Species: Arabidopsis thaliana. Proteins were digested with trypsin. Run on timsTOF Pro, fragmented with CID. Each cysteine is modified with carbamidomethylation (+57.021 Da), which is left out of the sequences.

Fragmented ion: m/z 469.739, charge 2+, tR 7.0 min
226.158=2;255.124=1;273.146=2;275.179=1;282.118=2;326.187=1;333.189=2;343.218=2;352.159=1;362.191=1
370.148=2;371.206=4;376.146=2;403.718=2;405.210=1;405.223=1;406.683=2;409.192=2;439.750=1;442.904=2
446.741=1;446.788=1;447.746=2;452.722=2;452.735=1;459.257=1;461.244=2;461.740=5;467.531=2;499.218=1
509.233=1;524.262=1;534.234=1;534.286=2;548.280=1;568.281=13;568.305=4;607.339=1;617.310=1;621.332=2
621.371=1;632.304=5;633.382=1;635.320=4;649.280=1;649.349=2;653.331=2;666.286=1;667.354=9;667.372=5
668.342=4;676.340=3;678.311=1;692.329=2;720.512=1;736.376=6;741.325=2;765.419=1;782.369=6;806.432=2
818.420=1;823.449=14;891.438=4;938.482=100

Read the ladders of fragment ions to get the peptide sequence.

The precursor at m/z 469.739, charge 2+, has a neutral mass of 937.463 Da.

Series: y; read from: C-terminus; start: water plus a proton (19.018):
y ion 405.210: +386.192 = an unresolved gap
y ion 568.281: +163.071 = Y
y ion 667.354: +99.073 = V
y ion 823.449: +156.095 = R
How far from the last y ion to MH+? 115.02 = D

b ions in order from the N-terminus, measured from a proton (1.007):
b ion 371.206: +370.199 = an unresolved gap
b ion 635.320: +264.114 = a gap consistent with T + Y
Last b ion to MH+ minus water: 285.14 = a gap consistent with E + R, or V + W

Joining the ladders at b 635.320 and y 405.210: 101.05 = T

So far the sequence reads DRVYT[285.14 Da], with masses in place of the unread parts.

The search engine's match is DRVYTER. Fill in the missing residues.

285.14 Da is ER, whose residues add up to 285.144.
Its calculated mass is 937.462 Da, and the precursor gives 937.463.

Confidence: 98%
Fragment matches: 938.482: p, 823.449: y6, 568.281: y4, 667.354: y5, 635.320: b5, 371.206: b3, 343.218: a3, 403.718: y6-NH3++, 806.432: y6-NH3, 617.310: b5-H2O, 405.210: y3